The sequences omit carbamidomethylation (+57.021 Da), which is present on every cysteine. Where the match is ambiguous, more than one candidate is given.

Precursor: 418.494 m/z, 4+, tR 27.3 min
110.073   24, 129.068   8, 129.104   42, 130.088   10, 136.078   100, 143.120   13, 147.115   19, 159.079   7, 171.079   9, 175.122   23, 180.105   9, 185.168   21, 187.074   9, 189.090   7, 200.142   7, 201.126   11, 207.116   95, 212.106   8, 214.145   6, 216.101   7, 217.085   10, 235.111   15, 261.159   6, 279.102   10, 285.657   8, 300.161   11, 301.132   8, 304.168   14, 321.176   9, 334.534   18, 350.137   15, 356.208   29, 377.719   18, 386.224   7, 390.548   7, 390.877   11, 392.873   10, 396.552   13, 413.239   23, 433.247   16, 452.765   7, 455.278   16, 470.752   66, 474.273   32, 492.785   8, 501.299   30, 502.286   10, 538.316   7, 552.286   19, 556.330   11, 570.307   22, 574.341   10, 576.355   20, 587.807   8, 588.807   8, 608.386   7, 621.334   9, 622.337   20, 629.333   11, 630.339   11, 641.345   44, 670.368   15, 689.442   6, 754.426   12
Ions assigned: y1+ 175.12, y5+ 576.36, y6+ 689.44, y8++ 452.77, y9++ 501.30, y9+++ 334.53, b3+ 356.21, b4+ 455.28, b5+ 556.33, b6+ 670.37, y9-NH3++ 492.79, b5-H2O+ 538.32
Interpretation: RQAVTNPNTISSVKR, 0.99
PTMs: none; Theoretical neutral mass: 1669.9224 Da; Explained intensity: 17%; Protein: Chaperone protein DnaK (dnaK, A0AAW9JWT8); Organism: Carnobacterium maltaromaticum; Observed mass: 1669.947 Da; Order not fixed by the main ion series: R1-A3, N8-T9, S11-K14

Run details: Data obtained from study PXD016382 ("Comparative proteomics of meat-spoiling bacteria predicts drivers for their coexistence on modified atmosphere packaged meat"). Protein digestion was performed with trypsin. The peptide ions were fragmented by HCD; the mass spectrometer was Q Exactive HF-X.